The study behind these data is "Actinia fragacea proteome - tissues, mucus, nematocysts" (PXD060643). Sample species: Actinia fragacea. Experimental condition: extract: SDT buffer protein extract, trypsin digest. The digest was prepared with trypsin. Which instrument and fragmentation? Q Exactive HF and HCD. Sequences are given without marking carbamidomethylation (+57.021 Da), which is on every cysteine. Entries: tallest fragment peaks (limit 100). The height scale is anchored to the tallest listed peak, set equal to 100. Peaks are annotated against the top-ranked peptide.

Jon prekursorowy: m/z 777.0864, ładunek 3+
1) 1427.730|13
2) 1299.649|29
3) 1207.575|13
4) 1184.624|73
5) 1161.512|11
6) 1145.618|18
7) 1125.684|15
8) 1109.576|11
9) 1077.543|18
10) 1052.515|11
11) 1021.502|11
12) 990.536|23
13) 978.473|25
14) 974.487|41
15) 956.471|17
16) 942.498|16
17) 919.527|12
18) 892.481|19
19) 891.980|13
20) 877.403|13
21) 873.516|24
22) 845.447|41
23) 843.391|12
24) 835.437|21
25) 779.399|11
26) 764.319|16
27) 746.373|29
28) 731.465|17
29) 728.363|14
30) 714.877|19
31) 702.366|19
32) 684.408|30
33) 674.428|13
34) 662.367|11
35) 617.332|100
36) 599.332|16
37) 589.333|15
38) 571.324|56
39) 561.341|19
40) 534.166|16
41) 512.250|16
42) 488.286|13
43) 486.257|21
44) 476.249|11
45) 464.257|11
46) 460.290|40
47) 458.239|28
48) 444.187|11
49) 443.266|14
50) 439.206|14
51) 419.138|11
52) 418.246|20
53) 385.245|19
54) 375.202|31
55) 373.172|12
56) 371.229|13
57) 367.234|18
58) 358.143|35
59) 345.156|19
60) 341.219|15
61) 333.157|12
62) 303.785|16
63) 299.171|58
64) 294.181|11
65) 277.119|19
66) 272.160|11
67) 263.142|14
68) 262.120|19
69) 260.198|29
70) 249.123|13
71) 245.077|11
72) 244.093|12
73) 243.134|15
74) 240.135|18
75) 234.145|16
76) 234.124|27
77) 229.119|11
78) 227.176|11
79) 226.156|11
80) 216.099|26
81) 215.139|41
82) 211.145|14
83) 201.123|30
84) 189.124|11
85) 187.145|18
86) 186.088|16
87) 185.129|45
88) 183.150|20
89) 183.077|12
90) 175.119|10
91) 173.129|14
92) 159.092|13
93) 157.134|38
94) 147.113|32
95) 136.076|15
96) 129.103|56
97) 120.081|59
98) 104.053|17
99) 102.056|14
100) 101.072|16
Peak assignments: 147.113 [y1 +K]; 260.198 [y2 +I]; 617.332 [y5 +PME]; 746.373 [y6 +E]; 845.447 [y7 +V]; 974.487 [y8 +E]; 1184.624 [y10 +PL]; 1299.649 [y11 +D]; 1427.730 [y12 +K]; 835.437 [y14²⁺ +LE]; 891.980 [y15²⁺ +I]; 942.498 [y16²⁺ +T]; 185.129 [b2 +LA]; 299.171 [b3 +N]; 1145.618 [b10]; 129.103 [y1-H2O]; 371.229 [y3-H2O]; 728.363 [y6-H2O]; 956.471 [y8-H2O]; 157.134 [a2]; 333.157 [int(ANF)]; 358.143 [int(EPM)]; 373.172 [int(EKD)]; 476.249 [int(NFTI)]; 486.257 [int(LEKD)]; 102.056 [imm(E)]; 104.053 [imm(M)]; 120.081 [imm(F)]; 892.481 [y15²⁺+i]
Likeliest peptide: LANFTILEKDPLEVEPMEIK
Posterior probability: 0.99
PTMs: none
Formula: C106H173N23O33S
Theoretical neutral mass: 2328.2287 Da
Bond coverage: 14 of 19
Precursor neutral mass: 2328.237 Da
Order not shown by the fragments: L1-A2, L7-E8, P11-L12, P16-E18